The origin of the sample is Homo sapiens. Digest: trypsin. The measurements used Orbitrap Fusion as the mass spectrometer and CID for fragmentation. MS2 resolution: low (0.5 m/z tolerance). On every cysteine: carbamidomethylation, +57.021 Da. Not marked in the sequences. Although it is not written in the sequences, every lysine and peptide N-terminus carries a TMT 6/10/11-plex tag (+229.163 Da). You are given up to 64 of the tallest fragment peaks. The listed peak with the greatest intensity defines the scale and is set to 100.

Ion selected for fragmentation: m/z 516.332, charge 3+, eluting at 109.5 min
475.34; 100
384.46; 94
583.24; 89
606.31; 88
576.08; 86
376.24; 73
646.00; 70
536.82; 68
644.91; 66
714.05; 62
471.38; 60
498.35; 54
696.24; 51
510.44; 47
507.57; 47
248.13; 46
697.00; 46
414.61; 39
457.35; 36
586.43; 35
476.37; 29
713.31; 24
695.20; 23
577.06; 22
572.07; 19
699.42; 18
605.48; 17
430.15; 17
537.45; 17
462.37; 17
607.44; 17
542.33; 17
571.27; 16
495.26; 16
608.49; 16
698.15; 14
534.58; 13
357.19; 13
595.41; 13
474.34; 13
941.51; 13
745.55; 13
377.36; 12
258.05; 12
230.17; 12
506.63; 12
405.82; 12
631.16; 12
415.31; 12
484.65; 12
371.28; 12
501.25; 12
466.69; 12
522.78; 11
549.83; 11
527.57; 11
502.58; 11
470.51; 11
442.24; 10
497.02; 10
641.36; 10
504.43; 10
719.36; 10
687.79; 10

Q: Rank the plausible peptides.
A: REILSLMVK, probability 0.99

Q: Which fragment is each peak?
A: y1 at 376.24, y2 at 475.34, y3 at 606.31, y4 at 719.36, b4^2+ at 371.28, b5^2+ at 414.61, b6 at 941.51, b6^2+ at 471.38, b7^2+ at 536.82, b8^2+ at 586.43, y2-H2O at 457.35, precursor-H2O^3+ at 510.44, y1 isotope at 377.36, y2 isotope at 476.37, y3 isotope at 607.44

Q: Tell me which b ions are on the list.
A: b4, b5, b6, b7 and b8.

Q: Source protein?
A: TNF receptor-associated factor 6 (TRAF6, Q9Y4K3), residues 125 to 133.

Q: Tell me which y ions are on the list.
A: y1, y2, y3 and y4.

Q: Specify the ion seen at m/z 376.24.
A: Ion: y1. m/z: 376.24. Corresponds to the last residue (K), charge 1+.